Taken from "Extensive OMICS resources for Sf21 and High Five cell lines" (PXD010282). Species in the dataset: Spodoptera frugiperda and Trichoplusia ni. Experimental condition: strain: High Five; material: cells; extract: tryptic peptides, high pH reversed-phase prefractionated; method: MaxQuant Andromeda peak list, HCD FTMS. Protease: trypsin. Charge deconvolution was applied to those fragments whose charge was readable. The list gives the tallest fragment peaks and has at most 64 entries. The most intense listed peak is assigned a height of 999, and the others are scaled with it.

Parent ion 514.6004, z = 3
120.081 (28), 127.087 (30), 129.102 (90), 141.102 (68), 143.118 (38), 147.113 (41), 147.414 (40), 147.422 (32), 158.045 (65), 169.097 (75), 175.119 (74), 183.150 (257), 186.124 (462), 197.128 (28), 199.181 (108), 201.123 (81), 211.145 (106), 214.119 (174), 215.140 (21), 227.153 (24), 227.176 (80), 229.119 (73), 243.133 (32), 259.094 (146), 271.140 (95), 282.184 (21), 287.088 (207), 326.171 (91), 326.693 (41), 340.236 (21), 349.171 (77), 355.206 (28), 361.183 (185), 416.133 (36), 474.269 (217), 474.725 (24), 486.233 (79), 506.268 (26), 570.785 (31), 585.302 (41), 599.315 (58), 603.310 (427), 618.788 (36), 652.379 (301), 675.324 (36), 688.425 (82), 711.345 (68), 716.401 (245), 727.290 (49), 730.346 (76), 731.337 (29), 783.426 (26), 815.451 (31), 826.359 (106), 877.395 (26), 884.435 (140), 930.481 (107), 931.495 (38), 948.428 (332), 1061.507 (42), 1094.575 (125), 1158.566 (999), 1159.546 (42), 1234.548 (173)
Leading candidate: NVGLPIAM(ox)MLHSDK - probable; alternatively NVGLPIAMM(ox)LHSDK - unlikely
Modifications: oxidation on M8 | Monoisotopic mass: 1540.7742 Da | Matched intensity: 39% | Cleavages seen: 11 of 13 | Precursor neutral mass: 1540.779 Da | Order taken from the database: N1-V2, S12-D13
Fragment annotation (first sequence): 129.102 y1-H2O, 147.113 y1, 186.124 a2, 214.119 b2, 271.140 b3, 349.171 y3, 474.725 y8 2+, 486.233 y4, 570.785 y10-H2O 2+, 599.315 y5, 730.346 y6, 877.395 y7, 884.435 y8-CH4SO, 948.428 y8, 1061.507 y9, 1158.566 y10